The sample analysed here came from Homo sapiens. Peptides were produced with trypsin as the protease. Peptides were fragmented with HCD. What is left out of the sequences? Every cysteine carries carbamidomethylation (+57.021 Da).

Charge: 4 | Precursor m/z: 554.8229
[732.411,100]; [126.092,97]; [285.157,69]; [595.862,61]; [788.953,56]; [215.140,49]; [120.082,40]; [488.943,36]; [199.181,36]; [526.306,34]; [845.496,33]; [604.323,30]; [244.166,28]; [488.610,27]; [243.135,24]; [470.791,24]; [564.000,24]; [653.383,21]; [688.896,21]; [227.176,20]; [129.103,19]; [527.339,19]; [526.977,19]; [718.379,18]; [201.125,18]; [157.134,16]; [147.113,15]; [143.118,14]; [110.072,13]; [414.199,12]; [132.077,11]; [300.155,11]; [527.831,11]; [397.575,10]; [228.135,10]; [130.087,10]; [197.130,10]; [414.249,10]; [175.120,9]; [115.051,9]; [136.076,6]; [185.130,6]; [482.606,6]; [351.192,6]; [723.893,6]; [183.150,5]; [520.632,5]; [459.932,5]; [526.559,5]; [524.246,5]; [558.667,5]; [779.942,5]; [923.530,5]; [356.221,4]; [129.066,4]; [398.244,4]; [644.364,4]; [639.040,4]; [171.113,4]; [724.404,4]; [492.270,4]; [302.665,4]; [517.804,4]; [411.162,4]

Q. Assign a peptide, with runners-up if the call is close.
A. [Acetyl]-GGKEILLSADHIIIATGGRPR
How sure: 98%

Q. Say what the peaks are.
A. immonium H 110.072, int(GG) 115.051, a(2) 129.066, int(IA-CO) 157.134, y(1) 175.120, int(IA) 185.130, int(IL-CO) 199.181, int(LS) 201.125, int(EI-CO) 215.140, int(IL) 227.176, int(EI) 243.135, b(3) 285.157, int(EIL) 356.221, y(11)^3 397.575, int(SADH) 411.162, b(4) 414.199, y(8)^2 414.249, y(9)^2 470.791, y(14)^3 488.610, y(14)^3 iso1 488.943, y(15)^3 526.306, y(16)^3 564.000, y(11)^2 595.862, y(12)^2 653.383, y(13)^2 688.896, y(14)-NH3^2 723.893, y(14)^2 732.411, y(15)-H2O^2 779.942, y(15)^2 788.953, y(16)^2 845.496